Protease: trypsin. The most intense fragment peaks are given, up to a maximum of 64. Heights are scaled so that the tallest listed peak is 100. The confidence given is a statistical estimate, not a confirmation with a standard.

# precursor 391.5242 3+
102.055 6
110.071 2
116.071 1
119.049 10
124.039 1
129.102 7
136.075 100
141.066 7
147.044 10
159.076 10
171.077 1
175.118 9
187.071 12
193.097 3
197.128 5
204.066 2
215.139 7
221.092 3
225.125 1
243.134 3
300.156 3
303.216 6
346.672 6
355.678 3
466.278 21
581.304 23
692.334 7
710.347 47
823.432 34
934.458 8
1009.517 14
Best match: YGEIEDYKR
Confidence: 0.99
Mods: none | Molecular formula: C52H77N13O18 | Monoisotopic mass: 1171.5510 Da | Error: -0.2 ppm | Share of listed intensity explained: 84% | Cleavages seen: 7 of 8 | Neutral mass: 1171.551 Da | Order not fixed by the main ion series: Y1-G2
Ions assigned:
mz,ion
102.055,imm. E
136.075,imm. Y
159.076,internal GE-CO
175.118,y1
187.071,internal GE
193.097,a2
215.139,internal EI-CO
221.092,b2
225.125,internal EI-H2O
243.134,internal EI
300.156,internal GEI
303.216,y2
346.672,y5-H2O++
355.678,y5++
466.278,y3
581.304,y4
692.334,y5-H2O
710.347,y5
823.432,y6
934.458,y7-H2O